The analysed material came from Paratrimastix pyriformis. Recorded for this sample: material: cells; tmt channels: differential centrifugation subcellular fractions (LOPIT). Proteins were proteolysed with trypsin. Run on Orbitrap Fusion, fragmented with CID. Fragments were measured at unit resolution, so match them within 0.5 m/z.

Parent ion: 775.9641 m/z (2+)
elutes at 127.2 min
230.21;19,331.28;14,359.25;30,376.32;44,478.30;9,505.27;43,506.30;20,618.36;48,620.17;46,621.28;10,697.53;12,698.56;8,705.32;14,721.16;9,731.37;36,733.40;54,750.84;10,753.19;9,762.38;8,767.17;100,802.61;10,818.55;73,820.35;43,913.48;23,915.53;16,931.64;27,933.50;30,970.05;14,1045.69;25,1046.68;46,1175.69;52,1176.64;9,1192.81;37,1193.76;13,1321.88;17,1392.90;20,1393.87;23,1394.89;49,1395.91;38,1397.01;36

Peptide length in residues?
Length: 9 residues.

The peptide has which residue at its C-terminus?
Lysine, K.

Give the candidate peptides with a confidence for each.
{"(tmt)-EFNLSLLEK(tmt)": "99%"}

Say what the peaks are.
331.28 (a1), 359.25 (b1), 376.32 (y1), 478.30 (a2), 505.27 (y2), 506.30 (b2), 618.36 (y3), 620.17 (b3), 621.28 (b3 iso1), 731.37 (y4), 733.40 (b4), 767.17 (precursor-H2O++), 818.55 (y5), 820.35 (b5), 915.53 (b6-H2O), 931.64 (y6), 933.50 (b6), 1045.69 (y7), 1046.68 (b7), 1175.69 (b8), 1176.64 (b8 iso1), 1192.81 (y8), 1193.76 (y8 iso1)

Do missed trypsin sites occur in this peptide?
It has none.

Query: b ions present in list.
b1, b2, b3, b4, b5, b6, b7 and b8.

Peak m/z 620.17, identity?
Ion b3 is the peak at m/z 620.17: the first 3 residues (EFN), charge 1+.

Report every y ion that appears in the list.
y1, y2, y3, y4, y5, y6, y7 and y8.